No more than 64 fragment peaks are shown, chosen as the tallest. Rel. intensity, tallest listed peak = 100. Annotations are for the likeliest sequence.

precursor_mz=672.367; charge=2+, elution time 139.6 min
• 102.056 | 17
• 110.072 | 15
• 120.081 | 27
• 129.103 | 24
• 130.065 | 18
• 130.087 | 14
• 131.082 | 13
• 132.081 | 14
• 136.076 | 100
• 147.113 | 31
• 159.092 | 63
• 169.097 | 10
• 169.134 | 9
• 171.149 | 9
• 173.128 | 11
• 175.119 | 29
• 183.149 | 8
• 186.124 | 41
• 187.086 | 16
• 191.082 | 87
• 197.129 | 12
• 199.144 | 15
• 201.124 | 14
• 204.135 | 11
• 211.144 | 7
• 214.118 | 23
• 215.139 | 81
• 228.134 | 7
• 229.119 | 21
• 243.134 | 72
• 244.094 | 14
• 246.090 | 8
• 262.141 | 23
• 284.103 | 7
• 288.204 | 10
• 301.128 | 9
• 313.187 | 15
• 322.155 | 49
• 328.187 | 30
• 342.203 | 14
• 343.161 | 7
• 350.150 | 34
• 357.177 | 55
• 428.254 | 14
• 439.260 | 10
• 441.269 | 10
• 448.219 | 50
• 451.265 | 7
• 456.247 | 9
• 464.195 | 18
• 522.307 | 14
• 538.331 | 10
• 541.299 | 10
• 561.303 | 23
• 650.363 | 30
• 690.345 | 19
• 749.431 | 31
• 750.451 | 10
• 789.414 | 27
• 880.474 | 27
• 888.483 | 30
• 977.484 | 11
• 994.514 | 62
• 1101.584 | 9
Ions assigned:
imm. E	102.06
y1-H2O	129.10
y1-NH3	130.09
y1	147.11
imm. W	159.09
a2	215.14
b2	243.13
y2	262.14
internal-NVV	313.19
internal-VVE	328.19
internal-VEI	342.20
internal-ENV	343.16
b3	357.18
internal-VVEI	441.27
y3	448.22
b4	456.25
y4	561.30
y5	690.35
y6	789.41
y7	888.48
y9	1101.58
Rank 1: LENVVVEIWDK (confidence 0.99)
Modified residues: none
Formula: C62H98N14O19
Theoretical neutral mass: 1342.7133 Da
Matched intensity: 41%
Backbone bonds with an ion: 9 of 10
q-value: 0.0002
Measured neutral mass: 1342.719 Da
Looks chimeric with: YWNMVQAYLR, charge 2, m/z 672.33; its peaks: y1 175.12, y2 288.20, b2 350.15, y3 451.27, b3 464.20, y4 522.31, y5 650.36, y6 749.43, y7 880.47, y8 994.51

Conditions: Species in the dataset: Caenorhabditis elegans and Homo sapiens. Protease for the digest: trypsin. Which instrument and fragmentation? Q Exactive HF and HCD.